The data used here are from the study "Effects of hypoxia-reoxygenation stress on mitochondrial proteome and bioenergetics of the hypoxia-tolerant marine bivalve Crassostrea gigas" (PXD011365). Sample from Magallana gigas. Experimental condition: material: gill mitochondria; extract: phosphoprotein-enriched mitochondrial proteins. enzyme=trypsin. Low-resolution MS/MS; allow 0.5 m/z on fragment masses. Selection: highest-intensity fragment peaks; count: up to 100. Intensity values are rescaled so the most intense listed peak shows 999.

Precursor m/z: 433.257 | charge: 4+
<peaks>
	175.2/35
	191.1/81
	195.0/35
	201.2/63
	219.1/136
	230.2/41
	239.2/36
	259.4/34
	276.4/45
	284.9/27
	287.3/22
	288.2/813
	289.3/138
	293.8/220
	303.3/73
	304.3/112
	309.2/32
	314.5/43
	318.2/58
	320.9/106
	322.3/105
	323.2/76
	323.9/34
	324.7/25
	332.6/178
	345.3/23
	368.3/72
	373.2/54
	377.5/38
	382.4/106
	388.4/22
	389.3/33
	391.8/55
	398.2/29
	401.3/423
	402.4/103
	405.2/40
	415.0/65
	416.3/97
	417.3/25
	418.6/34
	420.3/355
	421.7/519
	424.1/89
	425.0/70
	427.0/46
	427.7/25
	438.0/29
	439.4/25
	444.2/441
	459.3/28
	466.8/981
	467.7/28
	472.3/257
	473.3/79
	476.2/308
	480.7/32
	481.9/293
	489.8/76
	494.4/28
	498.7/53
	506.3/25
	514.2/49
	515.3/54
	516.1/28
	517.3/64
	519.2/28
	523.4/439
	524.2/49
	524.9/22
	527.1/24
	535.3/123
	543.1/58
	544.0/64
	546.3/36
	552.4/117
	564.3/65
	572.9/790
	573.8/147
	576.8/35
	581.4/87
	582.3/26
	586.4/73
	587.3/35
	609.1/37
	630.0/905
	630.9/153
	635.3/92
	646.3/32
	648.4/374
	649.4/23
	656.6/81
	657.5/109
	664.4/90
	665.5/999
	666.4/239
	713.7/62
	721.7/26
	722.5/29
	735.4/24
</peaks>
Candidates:
- REDLLAHPLVNALLR [confident, 99%]
Mods: none; Explained intensity: 56%
Fragment matches: 175.2 = y1, 288.2 = y2, 293.8 = y5²⁺, 382.4 = b10³⁺, 401.3 = y3, 402.4 = y3 isotope, 420.3 = b11³⁺, 444.2 = y12³⁺ or b12³⁺, 466.8 = b8²⁺, 472.3 = y4, 473.3 = y4 isotope, 481.9 = b13³⁺, 523.4 = b9²⁺, 552.4 = y10²⁺, 572.9 = b10²⁺, 586.4 = y5, 587.3 = y5 isotope, 630.0 = b11²⁺, 665.5 = y12²⁺ or b12²⁺